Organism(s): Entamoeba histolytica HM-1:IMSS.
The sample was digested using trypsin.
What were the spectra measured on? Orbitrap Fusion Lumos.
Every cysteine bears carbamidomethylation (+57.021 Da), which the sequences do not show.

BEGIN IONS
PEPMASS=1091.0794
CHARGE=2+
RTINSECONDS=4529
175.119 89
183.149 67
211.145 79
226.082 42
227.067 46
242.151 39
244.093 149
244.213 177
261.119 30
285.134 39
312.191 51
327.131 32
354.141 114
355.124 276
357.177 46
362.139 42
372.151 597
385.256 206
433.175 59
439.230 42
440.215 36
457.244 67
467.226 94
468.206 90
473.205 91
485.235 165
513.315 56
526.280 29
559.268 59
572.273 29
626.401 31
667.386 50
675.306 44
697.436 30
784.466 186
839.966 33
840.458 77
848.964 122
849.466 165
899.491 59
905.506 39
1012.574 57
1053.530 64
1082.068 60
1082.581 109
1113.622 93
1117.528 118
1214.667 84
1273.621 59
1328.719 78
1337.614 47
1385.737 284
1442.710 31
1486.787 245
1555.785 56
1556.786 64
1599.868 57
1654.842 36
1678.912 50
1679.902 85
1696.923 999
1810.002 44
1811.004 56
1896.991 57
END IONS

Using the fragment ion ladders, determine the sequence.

In neutral form, the 2+ precursor at m/z 1091.0794 has a mass of 2180.144 Da.

y ions, from the C-terminus, starting at water plus a proton (19.018):
y1 175.119: +156.101 = R
y3 385.256: +210.137 = a mass that would fit L/I + P
y4 513.315: +128.059 = Q
y5 626.401: +113.086 = L/I
y6 697.436: +71.035 = A
y7 784.466: +87.030 = S
y8 899.491: +115.025 = D
y9 1012.574: +113.083 = L/I
y10 1113.622: +101.048 = T
y11 1214.667: +101.045 = T
y12 1328.719: +114.052 = N
y13 1385.737: +57.018 = G
y14 1486.787: +101.050 = T
y15 1599.868: +113.081 = L/I
y16 1696.923: +97.055 = P
y17 1810.002: +113.079 = L/I
Remainder from the last y ion to MH+: 371.15 = a gap of unknown composition

b series | from N-terminus | start H+ (1.007):
b2 244.093: +243.086 = a mass that would fit D + Q, or E + N, or G + W
b3 372.151: +128.058 = Q
b4 485.235: +113.084 = L/I

These singly charged ions give only part of the sequence: (243.086 Da)QLPLTGNTTLDSALQ(210.137 Da)R. Each L may be isoleucine.

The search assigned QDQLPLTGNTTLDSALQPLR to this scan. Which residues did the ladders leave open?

QD weighs 243.086, for the gap of 243.086.
PL weighs 210.137, for the gap of 210.137.
Peptide mass: 2180.144 Da (calculated).

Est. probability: 0.99
Assigned peaks:
y_1: 175.119
int(LP-CO): 183.149
int(LP): 211.145
b_2-H2O: 226.082
b_2-NH3: 227.067
int(QL): 242.151
b_2: 244.093
int(PLT): 312.191
b_3-H2O: 354.141
b_3-NH3: 355.124
int(DQL): 357.177
b_3: 372.151
y_3: 385.256
a_4: 457.244
b_4-H2O: 467.226
b_4-NH3: 468.206
b_4: 485.235
y_4: 513.315
y_5: 626.401
y_6: 697.436
y_7: 784.466
y_16-H2O^2+: 839.966
y_16-NH3^2+: 840.458
y_16^2+: 848.964
y_16^2+ isotope: 849.466
y_8: 899.491
y_17^2+: 905.506
y_9: 1012.574
precursor-H2O^2+: 1082.068
y_10: 1113.622
y_11: 1214.667
y_12: 1328.719
y_13: 1385.737
y_14: 1486.787
y_15: 1599.868
y_16-H2O: 1678.912
y_16-NH3: 1679.902
y_16: 1696.923
y_17: 1810.002
y_17 isotope: 1811.004